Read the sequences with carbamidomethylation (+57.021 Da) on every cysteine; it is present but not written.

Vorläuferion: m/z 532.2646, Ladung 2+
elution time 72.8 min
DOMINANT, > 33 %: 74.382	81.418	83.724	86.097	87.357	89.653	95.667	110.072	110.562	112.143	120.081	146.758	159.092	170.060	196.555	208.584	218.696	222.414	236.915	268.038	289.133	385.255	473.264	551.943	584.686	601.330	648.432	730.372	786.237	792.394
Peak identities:
m/z 385.255: y3 +PLR
m/z 601.330: y5 +SE
m/z 730.372: y6 +E
m/z 86.097: imm. L/I
m/z 120.081: imm. F
m/z 159.092: imm. W
Sequence: WFESEPLR 0.90
Modifications: none
Molecular formula: C50H70N12O14
Calculated monoisotopic mass: 1062.5134 Da
Intensity explained: 25%
Cleavages seen: 3 of 7
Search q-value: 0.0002
Protein: Pyridine nucleotide-disulfide oxidoreductase domain-containing protein 2 (pyroxd2, A0A671VYA8)
Residues the ladder does not order: W1-F2, S4-E5, P6-R8

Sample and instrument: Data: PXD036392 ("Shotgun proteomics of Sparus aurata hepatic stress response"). Species: Sparus aurata. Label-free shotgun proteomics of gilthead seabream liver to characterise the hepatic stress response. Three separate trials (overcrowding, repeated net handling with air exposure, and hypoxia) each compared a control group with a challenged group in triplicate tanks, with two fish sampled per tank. Digestion enzyme: trypsin. Instrument: Q Exactive.